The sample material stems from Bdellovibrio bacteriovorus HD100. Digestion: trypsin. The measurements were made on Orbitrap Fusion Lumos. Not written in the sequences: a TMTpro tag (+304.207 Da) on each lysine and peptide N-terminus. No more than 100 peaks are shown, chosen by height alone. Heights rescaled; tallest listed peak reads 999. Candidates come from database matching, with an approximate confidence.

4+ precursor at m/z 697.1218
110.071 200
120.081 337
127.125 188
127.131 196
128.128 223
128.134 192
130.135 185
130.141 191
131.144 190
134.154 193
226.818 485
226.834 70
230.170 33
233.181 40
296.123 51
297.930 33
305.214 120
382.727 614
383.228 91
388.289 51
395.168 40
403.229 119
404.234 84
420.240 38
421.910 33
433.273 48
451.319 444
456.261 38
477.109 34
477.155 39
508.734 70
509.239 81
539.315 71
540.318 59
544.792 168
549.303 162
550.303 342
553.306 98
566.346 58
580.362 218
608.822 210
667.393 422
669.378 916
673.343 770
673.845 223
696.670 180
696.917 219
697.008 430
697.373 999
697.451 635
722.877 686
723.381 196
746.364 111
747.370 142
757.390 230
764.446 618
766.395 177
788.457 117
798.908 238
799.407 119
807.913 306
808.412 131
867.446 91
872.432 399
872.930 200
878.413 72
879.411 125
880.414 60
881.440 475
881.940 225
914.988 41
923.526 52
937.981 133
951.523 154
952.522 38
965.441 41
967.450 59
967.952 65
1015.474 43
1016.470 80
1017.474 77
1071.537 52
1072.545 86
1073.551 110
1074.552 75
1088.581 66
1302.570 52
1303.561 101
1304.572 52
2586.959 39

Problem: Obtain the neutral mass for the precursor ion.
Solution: 2784.458 Da, calculated as (m/z − 1.00728) × 4.

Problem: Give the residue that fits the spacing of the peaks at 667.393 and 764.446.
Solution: A difference of 97.053 is observed; it matches proline (P), residue mass 97.053.

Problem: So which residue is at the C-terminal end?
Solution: Lysine, i.e. K.

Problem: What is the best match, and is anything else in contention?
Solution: GALNQYHQEVSTEIFPSEK
Confidence in the match: 99%
Next best: none

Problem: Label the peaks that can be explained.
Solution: 110.071 imm(H), 120.081 imm(F), 127.125 reporter, 127.131 reporter, 128.128 reporter, 128.134 reporter, 130.135 reporter, 130.141 reporter, 131.144 reporter, 134.154 reporter, 305.214 tag ion, 382.727 y4++, 383.228 y4++ iso1, 395.168 internal HQE, 433.273 b2+, 451.319 y1+, 456.261 y5++, 544.792 b7++, 580.362 y2+, 608.822 b8++, 667.393 y3+, 673.343 b9++, 673.845 b9++ iso1, 722.877 b10++, 723.381 b10++ iso1, 747.370 y16+++, 757.390 b11-H2O++, 764.446 y4+, 766.395 b11++, 788.457 b5+, 807.913 b12-H2O++, 808.412 b12-H2O++ iso1, 872.432 b13-H2O++, 872.930 b13-H2O++ iso1, 881.440 b13++, 881.940 b13++ iso1, 923.526 a6+, 937.981 b14++, 951.523 b6+, 952.522 b6+ iso1, 1088.581 b7+

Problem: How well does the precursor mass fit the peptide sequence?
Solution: Theoretical m/z = 697.1218, thus error = +0.1 ppm.

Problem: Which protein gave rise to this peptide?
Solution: 3-methyl-2-oxobutanoate hydroxymethyltransferase (panB, Q6MHI3), residues 241 to 259.

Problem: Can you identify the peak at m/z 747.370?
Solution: It is y16+++ at m/z 747.370: the last 16 residues (NQYHQEVSTEIFPSEK), charge 3+.

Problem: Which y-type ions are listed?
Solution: y1, y2, y3, y4, y5 and y16.